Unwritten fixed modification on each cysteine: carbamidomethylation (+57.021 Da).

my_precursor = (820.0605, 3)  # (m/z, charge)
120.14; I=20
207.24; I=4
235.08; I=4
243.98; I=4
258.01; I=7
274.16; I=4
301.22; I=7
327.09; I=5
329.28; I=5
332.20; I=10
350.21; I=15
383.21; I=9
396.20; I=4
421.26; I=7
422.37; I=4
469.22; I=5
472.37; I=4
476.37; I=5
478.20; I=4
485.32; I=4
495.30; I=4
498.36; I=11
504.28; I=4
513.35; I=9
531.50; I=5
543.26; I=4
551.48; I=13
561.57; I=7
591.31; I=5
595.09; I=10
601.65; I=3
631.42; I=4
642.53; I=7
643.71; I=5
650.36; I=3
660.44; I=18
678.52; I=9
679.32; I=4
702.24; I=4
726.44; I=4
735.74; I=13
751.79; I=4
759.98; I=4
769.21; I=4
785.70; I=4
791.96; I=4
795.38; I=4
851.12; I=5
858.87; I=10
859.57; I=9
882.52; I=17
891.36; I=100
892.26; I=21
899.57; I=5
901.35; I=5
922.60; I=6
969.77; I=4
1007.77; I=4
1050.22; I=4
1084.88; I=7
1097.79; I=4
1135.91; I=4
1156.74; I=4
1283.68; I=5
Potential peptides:
1. FSDATGVPTIADGAANANPHGM[+15.9949]SLK, secure, 99%
Modifications: oxidation on M22
Calculated monoisotopic mass: 2457.1594 Da
Explained intensity: 52%
Backbone bonds with an ion: 10 of 24
Measured neutral mass: 2457.160 Da
Annotated peaks:
120.14 immonium F
207.24 a2
329.28 y3-H2O
332.20 b3-H2O
350.21 b3
421.26 b4
476.37 y4-H2O
504.28 b5-H2O
551.48 y5
642.53 y13++
660.44 b7-H2O
678.52 b7
679.32 b7 13C
735.74 y15++
785.70 y7
791.96 y16++
859.57 b9-NH3
891.36 y18++
899.57 y8
1084.88 y10
1283.68 y13

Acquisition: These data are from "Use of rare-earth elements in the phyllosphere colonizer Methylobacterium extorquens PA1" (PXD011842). Sample organism: Methylorubrum extorquens PA1. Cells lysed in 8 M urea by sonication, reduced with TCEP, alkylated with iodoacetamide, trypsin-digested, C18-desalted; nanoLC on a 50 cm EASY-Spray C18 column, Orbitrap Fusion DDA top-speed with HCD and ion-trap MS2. Conditions of this sample: strain: PA1; material: bacterial cells. The sample was digested using trypsin. Spectra were acquired by HCD fragmentation; the instrument was Orbitrap Fusion. Fragments were measured at unit resolution, so match them within 0.5 m/z.